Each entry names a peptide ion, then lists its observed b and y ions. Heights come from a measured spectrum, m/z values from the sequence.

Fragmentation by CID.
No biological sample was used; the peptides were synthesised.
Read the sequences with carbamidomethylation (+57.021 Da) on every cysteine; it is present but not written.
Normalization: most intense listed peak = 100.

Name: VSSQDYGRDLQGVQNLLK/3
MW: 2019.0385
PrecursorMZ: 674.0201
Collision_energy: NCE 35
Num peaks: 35
260.197 3 y2
373.281 2 y3
386.240 2 y7++
402.198 2 b4
450.269 10 y8++
487.324 6 y4
504.723 7 b9++
506.811 4 y9++
517.225 7 b5
561.265 11 b10++
564.325 1 y10++
615.382 20 y5
625.294 22 b11++
642.375 3 y11++
653.805 14 b12++
680.289 1 b6
703.339 10 b13++
714.451 8 y6
752.418 50 y13++
767.368 5 b14++
771.472 59 y7
809.931 56 y14++
824.390 2 b15++
873.960 23 y15++
880.932 10 b16++
893.411 2 b8
899.531 24 y8
917.476 100 y16++
937.474 14 b17++
960.992 46 y17++
1008.438 4 b9
1012.615 2 y9
1121.522 7 b10
1127.642 1 y10
1249.581 1 b11

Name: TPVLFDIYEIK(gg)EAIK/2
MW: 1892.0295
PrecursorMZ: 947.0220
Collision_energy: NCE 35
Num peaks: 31
298.176 14 b3
331.234 7 y3
411.260 23 b4
460.277 26 y4
554.306 4 y8++
558.329 16 b5
610.848 2 y9++
668.361 3 y10++
673.356 37 b6
702.414 64 y5
717.387 3 b11++
741.896 16 y11++
786.440 35 b7
798.438 41 y12++
815.499 34 y6
817.427 6 b13++
847.972 10 y13++
873.969 6 b14++
896.498 32 y14++
1078.546 21 b9
1107.604 100 y8
1191.630 28 b10
1220.688 33 y9
1335.715 73 y10
1433.767 12 b11
1482.784 69 y11
1562.810 6 b12
1595.868 21 y12
1633.847 11 b13
1694.936 3 y13
1746.931 13 b14

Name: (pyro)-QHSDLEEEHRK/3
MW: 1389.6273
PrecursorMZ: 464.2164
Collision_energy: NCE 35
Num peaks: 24
147.113 2 y1
220.640 23 y3++
226.082 4 b4++
249.098 25 b2
285.161 8 y4++
303.214 5 y2
336.130 6 b3
349.683 17 y5++
411.667 1 b7++
414.204 6 y6++
440.273 11 y3
451.157 21 b4
470.746 6 y7++
476.188 1 b8++
528.259 12 y8++
544.718 2 b9++
564.241 9 b5
569.315 9 y4
571.775 100 y9++
622.768 15 b10++
693.284 11 b6
698.358 6 y5
822.326 5 b7
951.369 2 b8

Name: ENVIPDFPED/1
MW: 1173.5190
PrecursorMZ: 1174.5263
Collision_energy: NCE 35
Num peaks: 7
360.140 10 y3
507.209 7 y4
719.288 100 y6
815.393 33 b7
832.372 9 y7
931.441 2 y8
1041.489 4 b9

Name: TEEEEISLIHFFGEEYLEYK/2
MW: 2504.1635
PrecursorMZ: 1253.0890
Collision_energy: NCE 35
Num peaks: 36
439.219 2 y3
489.183 2 b4
552.303 4 y4
618.225 5 b5
715.366 11 y5
731.309 4 b6
818.341 3 b7
844.409 10 y6
887.938 2 y14++
895.910 5 b15++
931.425 9 b8
944.480 6 y15++
973.451 3 y7
977.441 1 b16++
1009.001 5 y16++
1030.473 21 y8
1033.983 1 b17++
1044.510 8 b9
1073.523 7 y17++
1098.505 4 b18++
1138.044 8 y18++
1177.541 29 y9
1180.036 2 b19++
1181.568 21 b10
1324.610 36 y10
1328.637 18 b11
1461.668 100 y11
1475.705 18 b12
1532.727 5 b13
1574.753 37 y12
1661.769 9 b14
1687.837 12 y13
1774.869 30 y14
1790.812 9 b15
1887.953 6 y15
1953.875 6 b16

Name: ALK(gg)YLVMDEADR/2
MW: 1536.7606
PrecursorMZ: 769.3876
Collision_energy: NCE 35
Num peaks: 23
290.146 4 y2
361.183 9 y3
427.266 53 b3
490.226 19 y4
556.258 1 y9++
589.300 2 b9++
590.330 28 b4
605.253 39 y5
677.327 100 y10++
682.332 3 b11++
703.414 41 b5
733.869 12 y11++
736.293 84 y6
802.482 40 b6
835.361 76 y7
933.523 23 b7
948.445 60 y8
1048.550 10 b8
1111.509 99 y9
1177.592 7 b9
1248.629 3 b10
1353.647 2 y10
1363.656 6 b11

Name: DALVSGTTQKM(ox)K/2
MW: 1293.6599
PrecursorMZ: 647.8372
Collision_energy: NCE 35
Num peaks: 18
187.071 3 b2
294.148 6 y2
300.155 43 b3
399.224 11 b4
422.243 6 y3
448.729 11 y8++
486.256 6 b5
498.263 37 y9++
550.302 3 y4
554.805 31 y10++
590.324 34 y11++
745.373 9 b8
752.397 6 y6
809.419 37 y7
896.451 100 y8
995.519 23 y9
1001.526 3 b10
1148.562 9 b11